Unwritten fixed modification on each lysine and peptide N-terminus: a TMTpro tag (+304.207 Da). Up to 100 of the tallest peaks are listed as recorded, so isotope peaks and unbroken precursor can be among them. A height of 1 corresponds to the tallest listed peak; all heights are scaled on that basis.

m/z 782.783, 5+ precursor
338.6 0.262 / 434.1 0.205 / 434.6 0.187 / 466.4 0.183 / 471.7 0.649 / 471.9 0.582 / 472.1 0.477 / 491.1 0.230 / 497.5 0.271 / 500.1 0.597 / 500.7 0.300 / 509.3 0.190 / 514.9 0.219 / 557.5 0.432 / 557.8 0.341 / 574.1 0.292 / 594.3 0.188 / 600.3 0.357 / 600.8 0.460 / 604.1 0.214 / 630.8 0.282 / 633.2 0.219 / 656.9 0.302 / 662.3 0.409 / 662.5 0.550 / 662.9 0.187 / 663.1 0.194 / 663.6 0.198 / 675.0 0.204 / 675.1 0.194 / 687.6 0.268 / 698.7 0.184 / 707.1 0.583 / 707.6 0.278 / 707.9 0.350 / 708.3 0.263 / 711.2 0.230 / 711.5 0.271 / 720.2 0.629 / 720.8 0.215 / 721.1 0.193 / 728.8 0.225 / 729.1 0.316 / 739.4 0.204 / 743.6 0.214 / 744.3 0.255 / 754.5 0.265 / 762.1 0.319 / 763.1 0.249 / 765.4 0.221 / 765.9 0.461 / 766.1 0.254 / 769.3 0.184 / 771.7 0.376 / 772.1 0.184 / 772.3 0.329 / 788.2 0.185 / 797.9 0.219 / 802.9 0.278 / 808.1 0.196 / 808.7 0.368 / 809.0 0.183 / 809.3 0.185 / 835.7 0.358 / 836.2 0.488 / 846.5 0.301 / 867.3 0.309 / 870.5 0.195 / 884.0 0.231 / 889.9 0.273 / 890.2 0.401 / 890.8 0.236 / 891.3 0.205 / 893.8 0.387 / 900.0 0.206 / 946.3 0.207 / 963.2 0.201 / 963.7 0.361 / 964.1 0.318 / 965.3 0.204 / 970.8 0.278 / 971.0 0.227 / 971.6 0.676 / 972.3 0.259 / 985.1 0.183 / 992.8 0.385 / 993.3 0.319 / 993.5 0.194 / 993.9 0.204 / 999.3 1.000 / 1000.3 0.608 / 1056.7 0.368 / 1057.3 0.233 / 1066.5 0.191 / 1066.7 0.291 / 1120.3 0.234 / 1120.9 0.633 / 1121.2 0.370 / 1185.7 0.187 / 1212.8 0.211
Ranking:
1) ADNN(deam)FNKEQQN(deam)AFYEILNM(ox)PNLNEEQR [speculative]
2) ADN(deam)NFNKEQQN(deam)AFYEILNM(ox)PNLNEEQR [speculative]
3) ADNN(deam)FN(deam)KEQQNAFYEILNM(ox)PNLNEEQR [speculative]
4) ADN(deam)NFN(deam)KEQQNAFYEILNM(ox)PNLNEEQR [speculative]
The peaks do not settle the modification site.
Neutral mass: 3908.879 Da
Fragment assignments (top candidate):
y5	675.1
b7^2	707.6
b4	720.2
b8^2	772.1
y6	788.2
y13^2	808.7
b9^2	836.2
b5	867.3
y14^2	890.2
b10^2	900.0
y15^2	963.7
b12^2	993.3
y8 or y16^2	999.3
y17^2	1056.7
b13^2	1066.7
y18^2	1120.9
b15^2	1212.8

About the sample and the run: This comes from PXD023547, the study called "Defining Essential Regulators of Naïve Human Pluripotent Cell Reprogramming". The analysed material came from Homo sapiens. Sample conditions: material: pluripotent stem cell chromatin; extract: anti-PCGF3+5 chromatin immunoprecipitation (RIME). Enzyme used for proteolysis: trypsin. Fragmentation: CID; instrument: Orbitrap Fusion Lumos. Fragments were measured at unit resolution, so match them within 0.5 m/z.